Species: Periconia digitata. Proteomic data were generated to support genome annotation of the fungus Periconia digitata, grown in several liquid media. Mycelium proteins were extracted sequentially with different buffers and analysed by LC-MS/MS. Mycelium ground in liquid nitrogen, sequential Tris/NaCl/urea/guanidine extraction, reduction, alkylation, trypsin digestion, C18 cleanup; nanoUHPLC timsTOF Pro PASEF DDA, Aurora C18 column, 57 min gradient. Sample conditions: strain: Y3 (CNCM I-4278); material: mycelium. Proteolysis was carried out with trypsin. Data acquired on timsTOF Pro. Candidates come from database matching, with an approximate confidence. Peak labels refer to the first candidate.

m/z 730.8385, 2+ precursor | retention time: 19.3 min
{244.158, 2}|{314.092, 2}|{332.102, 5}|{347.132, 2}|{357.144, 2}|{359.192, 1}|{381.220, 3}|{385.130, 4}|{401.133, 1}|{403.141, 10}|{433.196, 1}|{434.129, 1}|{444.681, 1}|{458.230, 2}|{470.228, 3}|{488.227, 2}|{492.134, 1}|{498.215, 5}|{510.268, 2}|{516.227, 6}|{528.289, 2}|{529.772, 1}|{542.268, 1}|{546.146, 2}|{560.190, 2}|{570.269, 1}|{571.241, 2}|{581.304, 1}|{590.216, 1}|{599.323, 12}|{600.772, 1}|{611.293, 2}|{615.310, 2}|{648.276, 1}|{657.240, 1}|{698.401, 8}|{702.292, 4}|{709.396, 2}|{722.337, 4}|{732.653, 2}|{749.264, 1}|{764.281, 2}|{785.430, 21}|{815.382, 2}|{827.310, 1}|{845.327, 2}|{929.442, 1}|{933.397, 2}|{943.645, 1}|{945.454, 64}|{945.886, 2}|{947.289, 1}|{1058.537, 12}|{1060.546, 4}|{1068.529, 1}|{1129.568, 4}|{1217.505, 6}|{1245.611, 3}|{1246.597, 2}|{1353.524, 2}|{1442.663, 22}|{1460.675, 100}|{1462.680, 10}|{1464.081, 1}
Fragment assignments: 314.09 b3-H2O, 332.10 b3, 381.22 y3, 385.13 b4-H2O, 403.14 b4, 498.22 b5-H2O, 516.23 b5, 528.29 y4, 529.77 y9^2, 599.32 y5, 698.40 y6, 722.34 p-NH3^2, 785.43 y7, 933.40 b9, 945.45 y8, 1058.54 y9, 1129.57 y10, 1217.51 b11, 1460.68 p
Candidates, best first:
- ESDAIC[+57.0215]SVAFHPK (99%)
Mods: carbamidomethylation on C6 | Monoisotopic mass: 1459.6766 Da | Intensity explained: 73% | Bonds covered: 9 of 12 | Species: Periconia digitata | Observed mass: 1459.662 Da | Residues the ladder does not order: E1-D3, P12-K13